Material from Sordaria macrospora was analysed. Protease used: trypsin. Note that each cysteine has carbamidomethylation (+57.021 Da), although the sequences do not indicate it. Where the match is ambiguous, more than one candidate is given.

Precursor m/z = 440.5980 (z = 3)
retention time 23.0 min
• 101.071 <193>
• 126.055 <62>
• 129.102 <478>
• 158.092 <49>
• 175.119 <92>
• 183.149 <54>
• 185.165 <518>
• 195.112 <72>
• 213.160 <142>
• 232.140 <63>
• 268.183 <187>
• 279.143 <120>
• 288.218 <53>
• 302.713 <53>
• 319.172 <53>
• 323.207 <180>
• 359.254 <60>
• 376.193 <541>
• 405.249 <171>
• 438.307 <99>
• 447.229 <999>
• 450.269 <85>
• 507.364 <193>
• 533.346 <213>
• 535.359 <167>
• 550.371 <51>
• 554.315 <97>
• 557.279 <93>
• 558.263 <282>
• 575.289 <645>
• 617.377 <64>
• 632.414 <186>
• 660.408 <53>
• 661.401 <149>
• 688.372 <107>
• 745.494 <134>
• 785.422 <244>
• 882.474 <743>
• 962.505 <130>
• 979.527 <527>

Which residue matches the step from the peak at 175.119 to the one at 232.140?
Peak-to-peak difference 57.021; matches glycine (G), residue mass 57.021.

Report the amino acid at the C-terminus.
Arginine, R.

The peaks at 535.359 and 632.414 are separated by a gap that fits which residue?
For a gap of 97.055, the match is proline (P), with residue mass 97.053.

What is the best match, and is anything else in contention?
LVKPPPLQAGSGR
Probability correct: 99%

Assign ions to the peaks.
101.071: immonium Q; 158.092: y1-NH3; 175.119: y1; 185.165: a2; 195.112: internal PP; 213.160: b2; 232.140: y2; 268.183: b5++; 279.143: y6-H2O++; 319.172: y3; 323.207: internal KPP; 376.193: y4; 405.249: internal PPPL; 438.307: b4; 447.229: y5; 507.364: a5; 535.359: b5; 554.315: y11++; 557.279: y6-H2O; 558.263: y6-NH3; 575.289: y6; 632.414: b6; 688.372: y7; 745.494: b7; 785.422: y8; 882.474: y9; 962.505: y10-NH3; 979.527: y10

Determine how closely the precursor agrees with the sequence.
Expected m/z 440.5980; deviation 0.0 ppm.

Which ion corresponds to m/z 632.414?
m/z 632.414 is due to b6, that is, the first 6 residues (LVKPPP), charge 1+.